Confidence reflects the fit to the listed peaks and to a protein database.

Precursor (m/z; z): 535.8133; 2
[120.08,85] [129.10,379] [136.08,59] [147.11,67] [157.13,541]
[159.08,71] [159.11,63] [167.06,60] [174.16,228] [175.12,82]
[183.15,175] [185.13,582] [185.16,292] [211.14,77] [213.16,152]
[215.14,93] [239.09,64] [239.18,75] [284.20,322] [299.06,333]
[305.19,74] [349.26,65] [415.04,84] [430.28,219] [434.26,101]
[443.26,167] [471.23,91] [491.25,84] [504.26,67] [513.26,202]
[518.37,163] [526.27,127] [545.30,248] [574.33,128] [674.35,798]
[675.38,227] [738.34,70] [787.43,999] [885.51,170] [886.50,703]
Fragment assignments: y1+ +R at 175.12 | y4+ +AAL at 430.28 | y5+ +D at 545.30 | y6+ +E at 674.35 | y7+ +I at 787.43 | y8+ +V at 886.50 | b2+ +AL at 185.13 | b3+ +V at 284.20 | a2+ at 157.13 | int LV-CO at 185.16 | int LV at 213.16
Suggested sequence: ALVIEDAALR
P(correct): 0.99
Other possibilities: none
PTMs: none
Theoretical neutral mass: 1069.6132 Da
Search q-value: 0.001

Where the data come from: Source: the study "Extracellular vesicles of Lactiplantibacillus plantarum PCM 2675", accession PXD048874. Proteins carried in extracellular vesicles of the probiotic Lactiplantibacillus plantarum PCM 2675 were identified by shotgun proteomics. Vesicles were isolated from cells grown on MRS agar, and two biological replicates were analysed; there is no comparison group in this dataset. Digestion: trypsin. The experiment used Q Exactive HF as its mass spectrometer.